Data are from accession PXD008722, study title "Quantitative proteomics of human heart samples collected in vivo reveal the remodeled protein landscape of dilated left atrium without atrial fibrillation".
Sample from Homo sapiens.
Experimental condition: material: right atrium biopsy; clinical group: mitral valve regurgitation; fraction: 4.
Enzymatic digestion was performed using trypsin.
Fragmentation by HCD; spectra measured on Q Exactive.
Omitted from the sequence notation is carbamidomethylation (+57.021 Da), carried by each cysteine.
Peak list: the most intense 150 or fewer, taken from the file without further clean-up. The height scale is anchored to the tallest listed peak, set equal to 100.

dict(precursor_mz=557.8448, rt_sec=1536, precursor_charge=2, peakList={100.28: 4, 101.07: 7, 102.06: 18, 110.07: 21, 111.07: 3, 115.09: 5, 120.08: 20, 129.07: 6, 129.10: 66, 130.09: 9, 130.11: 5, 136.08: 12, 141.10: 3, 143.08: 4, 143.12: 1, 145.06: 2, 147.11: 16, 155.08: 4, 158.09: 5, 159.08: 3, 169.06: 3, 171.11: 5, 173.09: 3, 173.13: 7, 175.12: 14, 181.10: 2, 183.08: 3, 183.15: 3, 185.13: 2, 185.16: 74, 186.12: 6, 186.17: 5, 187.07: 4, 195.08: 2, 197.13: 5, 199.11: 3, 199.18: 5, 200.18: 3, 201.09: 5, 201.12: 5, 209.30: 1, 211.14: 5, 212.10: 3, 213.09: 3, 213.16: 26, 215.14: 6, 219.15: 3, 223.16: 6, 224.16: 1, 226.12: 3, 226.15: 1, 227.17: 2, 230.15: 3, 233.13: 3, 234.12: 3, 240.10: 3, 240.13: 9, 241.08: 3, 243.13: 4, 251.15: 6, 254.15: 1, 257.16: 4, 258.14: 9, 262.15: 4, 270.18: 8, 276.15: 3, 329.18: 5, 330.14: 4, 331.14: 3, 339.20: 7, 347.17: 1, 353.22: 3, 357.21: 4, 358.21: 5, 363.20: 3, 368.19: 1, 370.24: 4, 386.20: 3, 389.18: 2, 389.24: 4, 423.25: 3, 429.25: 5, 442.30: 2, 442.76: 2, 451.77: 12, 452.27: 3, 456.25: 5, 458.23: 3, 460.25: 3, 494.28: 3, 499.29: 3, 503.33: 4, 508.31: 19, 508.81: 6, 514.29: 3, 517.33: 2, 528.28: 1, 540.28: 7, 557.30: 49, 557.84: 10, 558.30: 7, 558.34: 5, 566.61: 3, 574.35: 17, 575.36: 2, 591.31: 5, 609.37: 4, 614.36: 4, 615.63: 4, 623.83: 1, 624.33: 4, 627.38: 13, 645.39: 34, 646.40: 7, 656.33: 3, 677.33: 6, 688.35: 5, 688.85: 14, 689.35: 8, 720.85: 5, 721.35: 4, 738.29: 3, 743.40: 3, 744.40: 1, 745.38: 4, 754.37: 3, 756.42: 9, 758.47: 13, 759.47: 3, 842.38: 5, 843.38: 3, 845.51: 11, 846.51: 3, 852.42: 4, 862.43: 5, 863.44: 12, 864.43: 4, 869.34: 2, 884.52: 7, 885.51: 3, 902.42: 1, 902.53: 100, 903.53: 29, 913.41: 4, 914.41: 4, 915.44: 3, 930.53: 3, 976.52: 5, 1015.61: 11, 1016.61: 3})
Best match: VLGSIAGKLEK [99%]
Error: -0.6 ppm
Explained intensity: 57%
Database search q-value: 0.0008
Protein: Inositol 1,4,5-trisphosphate-gated calcium channel ITPR1 (ITPR1, Q14643)
Organism: Homo sapiens
Measured neutral mass: 1113.675 Da
Order taken from the database: none
Peak identities: y9 = 902.53; a2 = 185.16; y1-H2O = 129.10; y6 = 645.39; y9+i = 903.53; b2 = 213.16; y10(2+) = 508.31; imm E = 102.06; y5 = 574.35; y1 = 147.11; y7 = 758.47; y6-H2O = 627.38; y9(2+) = 451.77; y8 = 845.51; y10 = 1015.61; p(2+) = 557.84; y2-H2O = 258.14; y1-NH3 = 130.09; b3 = 270.18; b4-H2O = 339.20; y9-H2O = 884.52; internal AG-CO = 101.07; internal SI-CO = 173.13; y6+i = 646.40; internal AG = 129.07; y10(2+)+i = 508.81; internal LE-CO = 215.14; internal GK = 186.12; p(2+)+i = 558.34; internal LG = 171.11; a2+i = 186.17; y1-H2O+i = 130.11; internal SI = 201.12; internal GSIA = 329.18; internal LE = 243.13; b4 = 357.21; internal AGK = 257.16; y3 = 389.24; internal IAGK = 370.24; y9(2+)+i = 452.27; y10+i = 1016.61; y8+i = 846.51; y7+i = 759.47; y2 = 276.15; y8(2+) = 423.25; y4 = 517.33; y5+i = 575.36; internal IA = 185.13; internal GS = 145.06; y9-H2O(2+) = 442.76; internal LG-CO = 143.12